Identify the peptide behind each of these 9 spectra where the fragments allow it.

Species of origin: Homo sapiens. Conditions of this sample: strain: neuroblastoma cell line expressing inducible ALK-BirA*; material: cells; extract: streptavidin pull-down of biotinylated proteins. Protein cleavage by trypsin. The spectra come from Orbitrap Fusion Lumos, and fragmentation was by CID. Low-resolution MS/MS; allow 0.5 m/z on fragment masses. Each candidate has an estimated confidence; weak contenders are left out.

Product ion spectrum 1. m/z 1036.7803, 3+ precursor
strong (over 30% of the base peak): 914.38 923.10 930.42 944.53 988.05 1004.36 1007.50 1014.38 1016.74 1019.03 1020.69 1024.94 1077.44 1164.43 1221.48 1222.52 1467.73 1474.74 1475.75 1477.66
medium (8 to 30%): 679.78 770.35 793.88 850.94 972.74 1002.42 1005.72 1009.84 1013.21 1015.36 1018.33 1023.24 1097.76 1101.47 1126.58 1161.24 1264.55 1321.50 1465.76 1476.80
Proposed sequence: [+304.2071]-GSSYGSGGGSYGSGGGGGGHGSYGSGSSSGGYR
Confidence: strong
Modifications: a TMTpro tag on the N-terminus
Taxon: Homo sapiens
Interpreted peaks: 770.35 y8+; 914.38 y10+; 1077.44 y11+; 1164.43 y12+; 1221.48 y13+; 679.78 y14++; 793.88 y18++; 850.94 y20++; 923.10 y22++; 1004.36 y23++; 1014.38 b9+; 1101.47 b10+; 1264.55 b11+; 1465.76 b14+; 944.53 b20++; 972.74 b21++; 1016.74 b22++; 1097.76 b23++; 1126.58 b24++; 1467.73 b32++; 1007.50 b22-H2O++; 1161.24 b25-H2O++; 1321.50 b12+ or y31-H2O++; 1015.36 b9+ M+1; 1222.52 y13+ M+1

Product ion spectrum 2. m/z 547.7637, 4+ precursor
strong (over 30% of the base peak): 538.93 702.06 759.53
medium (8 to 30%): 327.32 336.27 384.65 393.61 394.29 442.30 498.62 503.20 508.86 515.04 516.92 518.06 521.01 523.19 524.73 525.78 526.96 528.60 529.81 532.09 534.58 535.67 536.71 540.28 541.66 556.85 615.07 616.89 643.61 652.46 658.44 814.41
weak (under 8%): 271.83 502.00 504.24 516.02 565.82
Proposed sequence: [+304.2071]-HTQN[+0.9840]SSSGQAASSHEQAR
Confidence: strong
Next best: [+304.2071]-HTQ[+0.9840]NSSSGQAASSHEQAR (very weak)
The fragments leave the site open.
Modifications: a TMTpro tag on the N-terminus and deamidation on N4
Taxon: Homo sapiens
Interpreted peaks under the best match: 503.20 y4+; 814.41 y7+; 615.07 y12++; 658.44 y13++; 702.06 y14++; 759.53 y15++; 442.30 b1+; 336.27 b3++; 616.89 b9++; 652.46 b10++

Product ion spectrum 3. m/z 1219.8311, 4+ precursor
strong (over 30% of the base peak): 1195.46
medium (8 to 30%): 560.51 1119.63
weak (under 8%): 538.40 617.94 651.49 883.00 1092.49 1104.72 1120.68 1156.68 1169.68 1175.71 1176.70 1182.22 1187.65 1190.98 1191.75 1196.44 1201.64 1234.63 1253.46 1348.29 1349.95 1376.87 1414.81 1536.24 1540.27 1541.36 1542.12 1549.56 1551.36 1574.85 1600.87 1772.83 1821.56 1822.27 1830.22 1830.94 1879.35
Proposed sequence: [+304.2071]-K[+304.2071]AEQGS[+79.9663]EEEGEGEEEEEEGGESK[+304.2071]ADDPYAHLSK[+304.2071]
Confidence: moderate
Interpreted peaks: 538.40 y2+; 651.49 y3+; 1119.63 y7+; 560.51 y7++; 1234.63 y8+; 617.94 y8++; 1414.81 y20++; 1600.87 y24++; 1169.68 b16-H3PO4++; 1772.83 b25-H3PO4++; 1182.22 b25-H3PO4+++; 1830.22 b26-H3PO4++; 1195.46 p-H3PO4++++; 1120.68 y7+ M+1

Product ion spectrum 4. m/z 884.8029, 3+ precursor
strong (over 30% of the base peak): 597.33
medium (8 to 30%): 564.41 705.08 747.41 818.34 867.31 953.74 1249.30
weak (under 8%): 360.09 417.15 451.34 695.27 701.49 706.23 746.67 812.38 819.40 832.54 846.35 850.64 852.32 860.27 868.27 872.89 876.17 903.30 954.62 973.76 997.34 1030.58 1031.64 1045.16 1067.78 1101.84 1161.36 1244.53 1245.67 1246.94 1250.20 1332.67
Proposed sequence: [+304.2071]-VDIDAPDVDVHGPDW[+15.9949]HLK[+304.2071]
Confidence: very weak
Interpreted peaks: 451.34 y1+; 564.41 y2+; 701.49 y3+; 705.08 y9++; 953.74 y14++; 1067.78 y16++; 747.41 b4+; 1030.58 b7+; 1244.53 b9+; 1045.16 b16++; 818.34 b5+ or b13++; 1245.67 b9+ M+1

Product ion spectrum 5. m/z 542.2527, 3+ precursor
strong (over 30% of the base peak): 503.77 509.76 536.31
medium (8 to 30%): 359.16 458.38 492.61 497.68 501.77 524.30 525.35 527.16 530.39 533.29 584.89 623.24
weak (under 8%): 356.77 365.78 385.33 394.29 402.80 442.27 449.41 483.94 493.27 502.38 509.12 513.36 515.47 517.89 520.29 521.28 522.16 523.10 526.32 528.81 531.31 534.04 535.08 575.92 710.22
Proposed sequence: [+304.2071]-HGSGSGQSPS[+79.9663]PSR
Confidence: strong
Modifications: a TMTpro tag on the N-terminus and phosphorylation on S10
Taxon: Homo sapiens
Interpreted peaks: 359.16 y3+; 623.24 y5+; 710.22 y6+; 520.29 y10++; 442.27 b1+; 458.38 b7++; 501.77 b8++; 509.12 y4-NH3+; 525.35 y5-H3PO4+; 584.89 b10-H3PO4++; 509.76 p-H3PO4+++; 536.31 p-H2O+++

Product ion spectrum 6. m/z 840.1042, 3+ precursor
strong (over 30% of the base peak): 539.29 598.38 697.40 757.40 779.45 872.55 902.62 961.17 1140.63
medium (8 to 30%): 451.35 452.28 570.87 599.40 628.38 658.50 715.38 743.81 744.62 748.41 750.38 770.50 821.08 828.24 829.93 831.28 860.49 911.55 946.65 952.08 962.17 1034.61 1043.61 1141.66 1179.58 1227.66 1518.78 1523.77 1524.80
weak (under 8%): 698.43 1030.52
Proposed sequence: [+304.2071]-SVHEW[+15.9949]AGGGGGGGGATYVFK[+304.2071]
Confidence: moderate
Interpreted peaks: 451.35 y1+; 598.38 y2+; 697.40 y3+; 860.49 y4+; 628.38 b3+; 757.40 b4+; 1030.52 b6+; 658.50 b11++; 715.38 b13++; 743.81 b14++; 779.45 b15++; 829.93 b16++; 911.55 b17++; 961.17 b18++; 1034.61 b19++; 872.55 y16-H2O++; 770.50 b15-H2O++; 821.08 b16-H2O++; 902.62 b17-H2O++; 952.08 b18-H2O++; 599.40 y2+ M+1; 698.43 y3+ M+1

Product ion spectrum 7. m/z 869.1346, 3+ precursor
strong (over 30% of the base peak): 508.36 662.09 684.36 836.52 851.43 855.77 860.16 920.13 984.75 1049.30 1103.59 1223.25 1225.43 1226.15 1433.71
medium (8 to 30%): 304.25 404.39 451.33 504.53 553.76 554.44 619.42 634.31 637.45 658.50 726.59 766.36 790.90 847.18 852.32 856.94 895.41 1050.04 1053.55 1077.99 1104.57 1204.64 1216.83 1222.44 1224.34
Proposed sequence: [+304.2071]-K[+304.2071]AQAVSEEEEEEEGK[+304.2071] as its M+1 isotope
Confidence: very strong
Modifications: a TMTpro tag on the N-terminus, a TMTpro tag on K1 and a TMTpro tag on K15
Taxon: Homo sapiens
Interpreted peaks: 451.33 y1+; 508.36 y2+; 637.45 y3+; 766.36 y4+; 895.41 y5+; 504.53 b4++; 553.76 b5++; 662.09 b7++; 726.59 b8++; 855.77 b10++; 920.13 b11++; 984.75 b12++; 1049.30 b13++; 1077.99 b14++; 619.42 y3-H2O+

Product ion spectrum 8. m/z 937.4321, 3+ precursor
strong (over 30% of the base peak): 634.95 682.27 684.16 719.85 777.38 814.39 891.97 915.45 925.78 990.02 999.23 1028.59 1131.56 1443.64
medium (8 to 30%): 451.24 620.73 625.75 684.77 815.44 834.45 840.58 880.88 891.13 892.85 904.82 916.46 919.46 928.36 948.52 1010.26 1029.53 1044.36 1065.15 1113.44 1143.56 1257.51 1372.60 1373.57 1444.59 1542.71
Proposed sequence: [+304.2071]-LC[+45.9877]DFGSASHVADNDITPY[+79.9663]LVSR
Confidence: very strong
Modifications: a TMTpro tag on the N-terminus, methylthio (MMTS) blocking on C2 and phosphorylation on Y18
Taxon: Homo sapiens
Interpreted peaks: 814.39 y6+; 915.45 y7+; 1028.59 y8+; 1143.56 y9+; 1257.51 y10+; 1372.60 y11+; 1443.64 y12+; 1542.71 y13+; 840.58 y14++; 919.46 y16++; 1065.15 y19++; 682.27 b3+; 1044.36 b7+; 1131.56 b8+; 634.95 b9++; 684.16 b10++; 719.85 b11++; 777.38 b12++; 834.45 b13++; 891.97 b14++; 948.52 b15++; 999.23 b16++; 990.02 b16-H2O++; 1113.44 b8-H2O+ or y20-H2O++; 815.44 y6+ M+1; 916.46 y7+ M+1; 1029.53 y8+ M+1; 1373.57 y11+ M+1; 1444.59 y12+ M+1

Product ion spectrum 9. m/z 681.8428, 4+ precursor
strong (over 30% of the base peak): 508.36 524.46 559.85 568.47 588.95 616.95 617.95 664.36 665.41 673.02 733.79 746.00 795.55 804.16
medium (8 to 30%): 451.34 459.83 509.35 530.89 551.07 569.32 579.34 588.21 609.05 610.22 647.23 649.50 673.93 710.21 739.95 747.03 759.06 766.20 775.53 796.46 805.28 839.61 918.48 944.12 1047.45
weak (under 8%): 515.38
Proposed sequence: [+304.2071]-GQEADLEAGGEEVPEAN[+0.9840]GSAGK[+304.2071]
Confidence: strong
Modifications: a TMTpro tag on the N-terminus, deamidation on N17 and a TMTpro tag on K22
Taxon: Homo sapiens
Interpreted peaks: 451.34 y1+; 508.36 y2+; 579.34 y3+; 568.47 y9++; 775.53 y13++; 804.16 y14++; 839.61 y15++; 918.48 b6+; 1047.45 b7+; 746.00 b12++; 795.55 b13++; 944.12 b16++; 515.38 b7-H2O++; 509.35 y2+ M+1